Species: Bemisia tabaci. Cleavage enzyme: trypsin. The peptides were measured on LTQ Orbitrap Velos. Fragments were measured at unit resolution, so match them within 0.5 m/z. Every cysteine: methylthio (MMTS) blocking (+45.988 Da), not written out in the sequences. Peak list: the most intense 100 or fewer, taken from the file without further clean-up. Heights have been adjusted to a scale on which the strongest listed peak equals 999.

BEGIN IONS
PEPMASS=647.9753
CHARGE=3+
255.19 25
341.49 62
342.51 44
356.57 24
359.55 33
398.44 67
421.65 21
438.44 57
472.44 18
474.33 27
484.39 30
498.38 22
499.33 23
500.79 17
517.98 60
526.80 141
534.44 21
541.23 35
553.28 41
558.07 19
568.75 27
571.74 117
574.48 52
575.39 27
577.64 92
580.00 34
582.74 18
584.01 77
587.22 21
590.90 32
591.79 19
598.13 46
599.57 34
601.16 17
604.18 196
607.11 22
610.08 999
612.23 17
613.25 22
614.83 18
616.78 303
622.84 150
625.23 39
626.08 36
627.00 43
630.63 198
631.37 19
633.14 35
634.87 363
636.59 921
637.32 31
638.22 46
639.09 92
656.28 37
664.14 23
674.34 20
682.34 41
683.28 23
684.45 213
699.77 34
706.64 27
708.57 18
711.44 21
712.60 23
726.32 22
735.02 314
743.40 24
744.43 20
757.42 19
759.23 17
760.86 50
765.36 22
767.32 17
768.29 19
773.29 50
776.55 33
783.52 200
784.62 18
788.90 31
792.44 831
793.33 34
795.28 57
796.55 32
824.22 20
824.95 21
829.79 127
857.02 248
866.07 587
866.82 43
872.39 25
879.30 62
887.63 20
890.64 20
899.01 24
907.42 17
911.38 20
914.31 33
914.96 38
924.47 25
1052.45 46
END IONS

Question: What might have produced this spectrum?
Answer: NPFDTVTDQELEDYKK, 99%

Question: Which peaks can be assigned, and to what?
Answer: b4 at 474.33; y8^2 at 526.80; y4 at 553.28; y14-H2O^3 at 571.74; y14^3 at 577.64; y15-H2O^3 at 604.18; y15^3 at 610.08; b11^2 at 630.63; y10^2 at 634.87; y5 at 682.34; y5 isotope at 683.28; y11^2 at 684.45; y12^2 at 735.02; y13-H2O^2 at 783.52; y13^2 at 792.44; y14-H2O^2 at 857.02; y14^2 at 866.07; y7 at 924.47; y8 at 1052.45

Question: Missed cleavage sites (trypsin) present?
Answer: Yes; the enzyme missed 1, after K15.

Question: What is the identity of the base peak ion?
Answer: The signal at m/z 610.08 is annotated y15^3: the last 15 residues (PFDTVTDQELEDYKK), charge 3+.